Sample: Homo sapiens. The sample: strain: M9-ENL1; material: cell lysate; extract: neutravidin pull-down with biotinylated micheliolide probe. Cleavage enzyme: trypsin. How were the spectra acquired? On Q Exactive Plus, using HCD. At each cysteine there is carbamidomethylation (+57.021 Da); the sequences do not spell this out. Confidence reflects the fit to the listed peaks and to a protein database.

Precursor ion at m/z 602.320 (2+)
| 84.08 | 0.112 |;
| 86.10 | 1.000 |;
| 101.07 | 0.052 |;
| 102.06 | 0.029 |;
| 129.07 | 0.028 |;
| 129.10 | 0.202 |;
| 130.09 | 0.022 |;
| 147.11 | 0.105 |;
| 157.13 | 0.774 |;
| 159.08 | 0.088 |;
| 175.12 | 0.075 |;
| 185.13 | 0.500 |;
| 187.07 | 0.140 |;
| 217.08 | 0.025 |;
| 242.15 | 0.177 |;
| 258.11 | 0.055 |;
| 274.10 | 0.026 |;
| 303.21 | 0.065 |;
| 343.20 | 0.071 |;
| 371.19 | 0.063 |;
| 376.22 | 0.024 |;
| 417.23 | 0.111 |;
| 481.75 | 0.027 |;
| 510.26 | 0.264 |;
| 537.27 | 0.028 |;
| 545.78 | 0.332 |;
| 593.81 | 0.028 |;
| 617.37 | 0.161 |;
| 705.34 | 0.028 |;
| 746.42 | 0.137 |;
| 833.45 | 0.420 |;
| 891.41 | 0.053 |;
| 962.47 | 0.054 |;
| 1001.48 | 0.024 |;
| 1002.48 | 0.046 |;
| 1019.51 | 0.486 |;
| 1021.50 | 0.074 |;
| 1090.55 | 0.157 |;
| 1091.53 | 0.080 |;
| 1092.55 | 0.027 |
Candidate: LAGESESNLRK
Confidence: confident
Modified residues: none
Chemical formula: C49H86N16O19
Calculated mass: 1202.6255 Da
Matched intensity: 92%
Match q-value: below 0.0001
Protein: Transitional endoplasmic reticulum ATPase (VCP, P55072)
Explained peaks: Imm-L/I (86.10) | a2 (157.13) | b2 (185.13) | y9 (1019.51) | y7 (833.45) | y10^2 (545.78) | y9^2 (510.26) | y1-H2O (129.10) | b3 (242.15) | y5 (617.37) | y10 (1090.55) | internal-GE (187.07) | y6 (746.42) | Imm-K-NH3 (84.08) | y7^2 (417.23) | y1 (147.11) | internal-GE-CO (159.08) | a4 (343.20) | y2 (303.21) | b4 (371.19) | internal-AGE (258.11) | internal-AG-CO (101.07) | y9-NH3 (1002.48) | Imm-E (102.06) | precursor-NH3^2 (593.81) | internal-AG (129.07) | y8^2 (481.75) | internal-GES (274.10) | internal-ES (217.08) | y1-NH3 (130.09)